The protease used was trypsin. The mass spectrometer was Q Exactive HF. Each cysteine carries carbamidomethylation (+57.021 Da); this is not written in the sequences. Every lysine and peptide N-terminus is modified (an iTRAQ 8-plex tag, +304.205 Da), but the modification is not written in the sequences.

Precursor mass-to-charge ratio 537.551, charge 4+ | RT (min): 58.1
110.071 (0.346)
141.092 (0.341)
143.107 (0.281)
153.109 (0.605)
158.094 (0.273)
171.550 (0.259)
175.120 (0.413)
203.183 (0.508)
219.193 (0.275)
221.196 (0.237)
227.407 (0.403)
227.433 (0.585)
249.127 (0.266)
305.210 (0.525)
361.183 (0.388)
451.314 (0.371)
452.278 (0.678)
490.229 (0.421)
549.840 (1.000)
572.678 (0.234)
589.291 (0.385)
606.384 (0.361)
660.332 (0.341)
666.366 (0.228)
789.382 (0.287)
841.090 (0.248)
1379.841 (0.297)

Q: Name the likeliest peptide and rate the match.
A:
1) FVDKLFEAVEEGR	very strong, 99%

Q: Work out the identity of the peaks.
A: 549.840 = b4^2, 452.278 = b1, 305.210 = cleaved tag, 490.229 = y4, 175.120 = y1, 361.183 = y3, 589.291 = y5, 606.384 = b5^2, 660.332 = y6, 789.382 = y7, 158.094 = y1-NH3, 666.366 = b3

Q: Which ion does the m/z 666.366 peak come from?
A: Peak at m/z 666.366, assigned b3: the first 3 residues (FVD), charge 1+.

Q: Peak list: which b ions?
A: b1, b3, b4 and b5.

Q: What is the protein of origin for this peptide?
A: U4/U6 small nuclear ribonucleoprotein Prp3 (PRPF3, A0A8C2N6A3), residues 111 to 123.